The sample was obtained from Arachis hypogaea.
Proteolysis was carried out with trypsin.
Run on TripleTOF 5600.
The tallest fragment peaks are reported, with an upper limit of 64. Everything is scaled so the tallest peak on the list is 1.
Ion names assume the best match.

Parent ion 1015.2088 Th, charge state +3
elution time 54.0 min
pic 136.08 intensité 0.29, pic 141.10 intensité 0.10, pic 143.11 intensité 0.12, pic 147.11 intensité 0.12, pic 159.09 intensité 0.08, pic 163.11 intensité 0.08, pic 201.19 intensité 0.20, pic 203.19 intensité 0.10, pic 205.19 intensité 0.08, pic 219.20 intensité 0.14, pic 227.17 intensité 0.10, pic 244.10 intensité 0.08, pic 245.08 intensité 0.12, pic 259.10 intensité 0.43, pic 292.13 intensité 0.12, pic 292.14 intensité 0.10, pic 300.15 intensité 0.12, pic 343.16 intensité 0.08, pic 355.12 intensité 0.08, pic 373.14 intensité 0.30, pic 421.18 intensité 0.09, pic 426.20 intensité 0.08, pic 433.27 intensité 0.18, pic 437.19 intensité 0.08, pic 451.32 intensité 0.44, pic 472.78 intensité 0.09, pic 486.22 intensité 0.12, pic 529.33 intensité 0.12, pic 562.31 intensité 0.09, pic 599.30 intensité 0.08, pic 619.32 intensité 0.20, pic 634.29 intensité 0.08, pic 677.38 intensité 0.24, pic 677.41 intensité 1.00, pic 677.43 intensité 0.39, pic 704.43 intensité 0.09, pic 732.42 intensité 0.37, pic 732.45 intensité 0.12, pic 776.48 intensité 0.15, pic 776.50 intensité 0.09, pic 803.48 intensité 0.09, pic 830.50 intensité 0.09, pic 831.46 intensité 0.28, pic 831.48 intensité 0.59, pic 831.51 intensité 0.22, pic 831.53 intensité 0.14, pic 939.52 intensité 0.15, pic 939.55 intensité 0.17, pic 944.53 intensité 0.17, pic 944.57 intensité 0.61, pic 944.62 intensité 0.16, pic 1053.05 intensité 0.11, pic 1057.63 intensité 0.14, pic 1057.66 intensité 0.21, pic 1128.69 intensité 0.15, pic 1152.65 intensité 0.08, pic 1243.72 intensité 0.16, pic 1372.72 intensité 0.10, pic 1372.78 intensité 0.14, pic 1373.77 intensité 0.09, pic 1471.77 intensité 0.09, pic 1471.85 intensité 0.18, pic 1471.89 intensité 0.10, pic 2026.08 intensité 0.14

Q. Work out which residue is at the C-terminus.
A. Lysine (K).

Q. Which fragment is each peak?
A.
451.32,y1 +K(+304.21)
677.41,y3 +PE
776.48,y4 +V
939.55,y5 +Y
1152.65,y7 +NV
433.27,b1 +(+304.21)-Q
562.31,b2 +E
619.32,b3 +G
732.42,b4 +L
831.48,b5 +V
944.57,b6 +L
1057.66,b7 +L
1128.69,b8 +A
1243.72,b9 +D
1372.78,b10 +E
1471.85,b11 +V
704.43,a4
803.48,a5
227.17,int LL
244.10,int EN
245.08,int DE
292.13,int YQ
300.15,int EGL
343.16,int ENV
421.18,int YQE
136.08,Imm-Y
1373.77,b10 iso1

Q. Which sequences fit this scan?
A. (+304.21)-QEGLVLLADEVYQENVYVPEK(+304.21)
Confidence: 99%